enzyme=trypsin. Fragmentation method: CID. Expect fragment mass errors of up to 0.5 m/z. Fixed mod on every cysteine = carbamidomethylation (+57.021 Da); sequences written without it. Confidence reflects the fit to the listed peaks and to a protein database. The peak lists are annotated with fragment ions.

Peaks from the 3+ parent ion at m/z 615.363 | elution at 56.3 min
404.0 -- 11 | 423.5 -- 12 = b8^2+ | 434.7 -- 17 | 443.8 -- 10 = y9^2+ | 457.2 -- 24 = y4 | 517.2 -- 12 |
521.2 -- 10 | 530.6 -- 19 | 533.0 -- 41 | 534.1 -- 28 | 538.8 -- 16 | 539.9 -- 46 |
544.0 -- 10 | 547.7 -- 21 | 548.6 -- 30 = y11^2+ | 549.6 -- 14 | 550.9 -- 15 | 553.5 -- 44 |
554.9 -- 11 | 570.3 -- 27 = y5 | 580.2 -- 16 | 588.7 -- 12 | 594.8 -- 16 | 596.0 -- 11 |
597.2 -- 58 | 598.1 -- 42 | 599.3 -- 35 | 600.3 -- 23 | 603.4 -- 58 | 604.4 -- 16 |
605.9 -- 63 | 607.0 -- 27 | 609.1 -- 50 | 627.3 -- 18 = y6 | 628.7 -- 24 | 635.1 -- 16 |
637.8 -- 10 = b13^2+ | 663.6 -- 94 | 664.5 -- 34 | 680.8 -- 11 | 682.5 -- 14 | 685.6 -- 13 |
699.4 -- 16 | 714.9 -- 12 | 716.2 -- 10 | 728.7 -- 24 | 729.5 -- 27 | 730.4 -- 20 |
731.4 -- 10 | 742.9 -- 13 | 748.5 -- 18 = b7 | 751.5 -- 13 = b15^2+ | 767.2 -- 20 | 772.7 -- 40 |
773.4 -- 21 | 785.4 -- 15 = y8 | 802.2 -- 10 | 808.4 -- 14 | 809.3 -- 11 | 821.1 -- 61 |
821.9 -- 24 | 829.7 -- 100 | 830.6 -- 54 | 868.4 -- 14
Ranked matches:
1. LVHLATIPITGTGINPAR | 70%
2. IVHLATIPITGTGINPAR | 25%
Mass alone cannot separate the I and L versions.
Precursor neutral mass: 1843.067 Da